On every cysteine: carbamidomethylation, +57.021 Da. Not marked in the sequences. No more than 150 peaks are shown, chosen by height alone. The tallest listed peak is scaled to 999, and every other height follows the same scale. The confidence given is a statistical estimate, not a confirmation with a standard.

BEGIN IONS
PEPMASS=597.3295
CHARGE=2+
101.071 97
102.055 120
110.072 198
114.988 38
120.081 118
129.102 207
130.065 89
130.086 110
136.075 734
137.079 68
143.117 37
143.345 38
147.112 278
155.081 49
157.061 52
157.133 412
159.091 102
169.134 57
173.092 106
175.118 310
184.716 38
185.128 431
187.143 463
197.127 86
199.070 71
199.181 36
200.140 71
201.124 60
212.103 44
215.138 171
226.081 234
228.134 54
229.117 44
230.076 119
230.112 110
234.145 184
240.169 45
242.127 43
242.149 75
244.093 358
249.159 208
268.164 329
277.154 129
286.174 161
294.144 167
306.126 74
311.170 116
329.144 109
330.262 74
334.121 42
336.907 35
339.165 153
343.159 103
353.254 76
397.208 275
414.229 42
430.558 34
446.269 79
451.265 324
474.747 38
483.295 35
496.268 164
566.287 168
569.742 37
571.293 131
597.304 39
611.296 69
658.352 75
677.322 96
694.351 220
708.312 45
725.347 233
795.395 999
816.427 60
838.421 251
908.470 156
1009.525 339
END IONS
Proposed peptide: LATLTQDYLR, probability 0.99
Mass error: -0.6 ppm; Bond coverage: 7 of 9; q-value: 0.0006; Residues whose order the peaks leave open: L1-A2, Y8-L9
Peak labels: 175.118 y1+; 451.265 y3+; 566.287 y4+; 694.351 y5+; 795.395 y6+; 908.470 y7+; 1009.525 y8+; 185.128 b2+; 286.174 b3+; 677.322 y5-NH3+; 339.165 y5-NH3++; 496.268 y8-H2O++; 268.164 b3-H2O+; 157.133 a2+; 155.081 internal AT-H2O; 173.092 internal AT; 187.143 internal TL-CO; 197.127 internal TL-H2O; 212.103 internal TQ-H2O; 215.138 internal TL; 230.112 internal TQ; 244.093 internal QD; 249.159 internal YL-CO; 277.154 internal YL; 101.071 imm Q; 136.075 imm Y; 137.079 imm Y M+1

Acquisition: Digestion of the proteins employed trypsin. These spectra were measured on Q Exactive. Fragments with a clear isotope pattern were recalculated as singly charged ions.